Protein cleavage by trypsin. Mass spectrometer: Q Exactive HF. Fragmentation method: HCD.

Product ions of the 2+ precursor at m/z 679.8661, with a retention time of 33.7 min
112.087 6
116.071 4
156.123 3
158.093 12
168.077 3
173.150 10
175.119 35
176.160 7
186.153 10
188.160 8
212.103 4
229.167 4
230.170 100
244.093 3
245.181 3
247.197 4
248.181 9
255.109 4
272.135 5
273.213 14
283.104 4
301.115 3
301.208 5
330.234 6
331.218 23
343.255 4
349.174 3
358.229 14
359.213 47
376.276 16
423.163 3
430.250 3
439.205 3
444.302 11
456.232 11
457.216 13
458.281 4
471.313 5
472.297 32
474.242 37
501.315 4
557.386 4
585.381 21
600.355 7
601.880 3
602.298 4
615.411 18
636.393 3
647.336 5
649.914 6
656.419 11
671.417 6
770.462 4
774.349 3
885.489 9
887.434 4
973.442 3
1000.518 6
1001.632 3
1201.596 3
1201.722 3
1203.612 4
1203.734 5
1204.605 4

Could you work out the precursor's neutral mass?
The value is 1357.718 Da, the product of (m/z − 1.00728) and 2.

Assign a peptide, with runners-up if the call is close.
[TMT6plex]-EIIANDQGNR (99%)

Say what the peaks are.
* 175.119 = y1
* 474.242 = y4
* 774.349 = y7
* 887.434 = y8
* 1000.518 = y9
* 359.213 = b1
* 472.297 = b2
* 585.381 = b3
* 656.419 = b4
* 770.462 = b5
* 885.489 = b6
* 158.093 = y1-NH3
* 272.135 = y2-NH3
* 456.232 = y4-H2O
* 457.216 = y4-NH3
* 331.218 = a1
* 444.302 = a2
* 557.386 = a3
* 244.093 = internal-DQ
* 301.115 = internal-AND
* 112.087 = R-NH3 immonium
* 230.170 = tag ion

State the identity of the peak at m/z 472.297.
The ion at m/z 472.297 is b2, corresponding to the first 2 residues (EI), charge 1+.

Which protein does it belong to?
Heat shock protein 70 (EMIHUDRAFT_442092, R1F8P6), residues 47 to 56; number of other genes with the same peptide: 3.

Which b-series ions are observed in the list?
b1, b2, b3, b4, b5 and b6.